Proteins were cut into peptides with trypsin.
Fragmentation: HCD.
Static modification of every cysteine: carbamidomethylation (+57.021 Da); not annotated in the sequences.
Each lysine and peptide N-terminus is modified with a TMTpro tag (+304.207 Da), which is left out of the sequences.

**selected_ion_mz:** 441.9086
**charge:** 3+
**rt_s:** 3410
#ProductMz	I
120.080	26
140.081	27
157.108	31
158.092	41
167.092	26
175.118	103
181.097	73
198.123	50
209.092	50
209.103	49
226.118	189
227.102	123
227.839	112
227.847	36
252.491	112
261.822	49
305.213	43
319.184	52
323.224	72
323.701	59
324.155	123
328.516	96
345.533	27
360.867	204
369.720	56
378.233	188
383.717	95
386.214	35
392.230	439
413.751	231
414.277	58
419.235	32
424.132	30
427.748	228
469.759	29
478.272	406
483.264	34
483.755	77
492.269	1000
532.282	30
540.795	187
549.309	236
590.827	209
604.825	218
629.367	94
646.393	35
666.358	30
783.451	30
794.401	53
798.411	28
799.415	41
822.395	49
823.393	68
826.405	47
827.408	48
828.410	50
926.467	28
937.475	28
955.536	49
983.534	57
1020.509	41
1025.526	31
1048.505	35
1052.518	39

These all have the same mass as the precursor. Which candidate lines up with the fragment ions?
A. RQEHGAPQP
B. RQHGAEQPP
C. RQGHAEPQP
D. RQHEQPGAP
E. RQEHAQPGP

Result: C, RQGHAEPQP. b and y ions matched in the spectrum: 4 for A, 6 for B, 9 for C, 4 for D and 1 for E.

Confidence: 98%
Labelled peaks: b3 646.393 | b3^2 323.701 | b4 783.451 | b4^2 392.230 | b5^2 427.748 | b6 983.534 | b6^2 492.269 | b7^2 540.795 | b8^2 604.825 | y2-H2O 226.118 | y2-NH3 227.102 | y3-NH3 324.155 | b3-NH3 629.367 | b4-NH3^2 383.717 | b5-NH3^2 419.235 | b6-H2O^2 483.264 | b6-NH3^2 483.755 | b7-NH3^2 532.282 | a6 955.536 | HA internal 209.103 | intact tag 305.213